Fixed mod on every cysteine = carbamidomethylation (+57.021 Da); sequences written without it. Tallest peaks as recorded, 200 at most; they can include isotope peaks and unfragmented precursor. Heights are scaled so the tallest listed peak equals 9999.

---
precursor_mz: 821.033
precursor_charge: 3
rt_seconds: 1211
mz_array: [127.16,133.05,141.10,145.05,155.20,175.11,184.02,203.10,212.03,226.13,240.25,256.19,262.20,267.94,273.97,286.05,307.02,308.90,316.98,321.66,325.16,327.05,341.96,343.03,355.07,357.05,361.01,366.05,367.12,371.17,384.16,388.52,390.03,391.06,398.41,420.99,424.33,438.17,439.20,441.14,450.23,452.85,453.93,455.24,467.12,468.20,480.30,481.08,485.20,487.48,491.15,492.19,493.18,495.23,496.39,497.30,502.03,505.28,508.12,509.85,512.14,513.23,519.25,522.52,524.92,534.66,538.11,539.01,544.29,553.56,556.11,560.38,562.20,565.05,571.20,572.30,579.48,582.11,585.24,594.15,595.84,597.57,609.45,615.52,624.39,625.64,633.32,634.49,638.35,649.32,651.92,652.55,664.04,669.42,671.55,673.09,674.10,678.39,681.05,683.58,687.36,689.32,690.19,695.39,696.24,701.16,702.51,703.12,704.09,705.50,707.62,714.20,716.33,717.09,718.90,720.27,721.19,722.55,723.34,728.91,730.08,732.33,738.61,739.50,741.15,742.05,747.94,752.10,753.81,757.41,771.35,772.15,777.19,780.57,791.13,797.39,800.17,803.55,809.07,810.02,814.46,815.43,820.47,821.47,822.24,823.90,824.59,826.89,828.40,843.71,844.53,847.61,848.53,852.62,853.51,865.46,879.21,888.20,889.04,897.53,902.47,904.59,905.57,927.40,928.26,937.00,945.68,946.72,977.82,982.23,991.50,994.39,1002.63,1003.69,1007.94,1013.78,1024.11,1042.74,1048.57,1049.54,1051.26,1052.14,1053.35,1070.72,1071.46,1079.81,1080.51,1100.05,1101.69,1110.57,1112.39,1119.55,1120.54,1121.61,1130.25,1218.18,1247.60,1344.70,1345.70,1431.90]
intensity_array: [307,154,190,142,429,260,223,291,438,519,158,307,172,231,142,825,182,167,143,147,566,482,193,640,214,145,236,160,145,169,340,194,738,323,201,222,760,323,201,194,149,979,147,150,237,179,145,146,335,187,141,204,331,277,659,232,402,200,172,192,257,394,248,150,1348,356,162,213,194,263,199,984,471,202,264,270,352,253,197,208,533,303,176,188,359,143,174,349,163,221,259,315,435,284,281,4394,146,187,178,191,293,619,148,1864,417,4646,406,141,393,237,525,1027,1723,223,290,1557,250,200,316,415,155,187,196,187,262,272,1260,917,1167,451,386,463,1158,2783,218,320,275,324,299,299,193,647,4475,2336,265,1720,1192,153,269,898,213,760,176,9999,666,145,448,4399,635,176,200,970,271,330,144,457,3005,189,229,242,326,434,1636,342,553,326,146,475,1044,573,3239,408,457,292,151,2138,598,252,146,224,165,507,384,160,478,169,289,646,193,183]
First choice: DSTGPNDAGSGASPGAAGSGPTSGDKSR (near certain)
Modifications: none
Elemental formula: C95H153N33O44
Precursor neutral mass: 2460.077 Da
Order not fixed by the main ion series: D1-S2, G15-A16, G20-T22, D25-R28
Fragment assignments:
203.10	b2+
286.05	b3-H2O+
452.85	y9++
505.28	y4+
524.92	y11++
560.38	y12++
562.20	y5+
572.30	b6+
649.32	y6+
673.09	y15++
687.36	b7+
701.16	y24+++
714.20	y25-H2O+++
716.33	y16++
720.27	y25+++
747.94	y26-H2O+++
752.10	y17++
753.81	y26+++
780.57	y18++
823.90	y19++
843.71	y20-H2O++ or y20-NH3++
852.62	y20++
888.20	y21++
902.47	b10+
904.59	y9+
905.57	y9+ isotope
945.68	y22++
991.50	y10+
1002.63	y23++
1048.57	y11+
1049.54	y11+ isotope
1051.26	y24++
1079.81	y25++
1119.55	y12+
1120.54	y12+ isotope
1247.60	y14+
1344.70	y15+
1345.70	y15+ isotope

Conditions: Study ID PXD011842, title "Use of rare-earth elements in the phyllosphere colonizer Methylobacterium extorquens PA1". Sample organism: Methylorubrum extorquens PA1. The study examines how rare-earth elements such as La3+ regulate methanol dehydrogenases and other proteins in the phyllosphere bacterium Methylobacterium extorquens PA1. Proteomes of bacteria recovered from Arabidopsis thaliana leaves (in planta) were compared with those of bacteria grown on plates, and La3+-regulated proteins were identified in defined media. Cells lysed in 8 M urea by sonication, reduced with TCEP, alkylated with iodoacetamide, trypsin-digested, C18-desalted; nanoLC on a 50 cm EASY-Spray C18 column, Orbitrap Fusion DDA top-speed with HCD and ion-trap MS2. Experimental condition: strain: PA1; material: bacterial cells; setting: in planta (Arabidopsis thaliana phyllosphere). The digest was prepared with trypsin. Acquisition: HCD on Orbitrap Fusion. Fragment masses are of low resolution, good to about 0.5 m/z.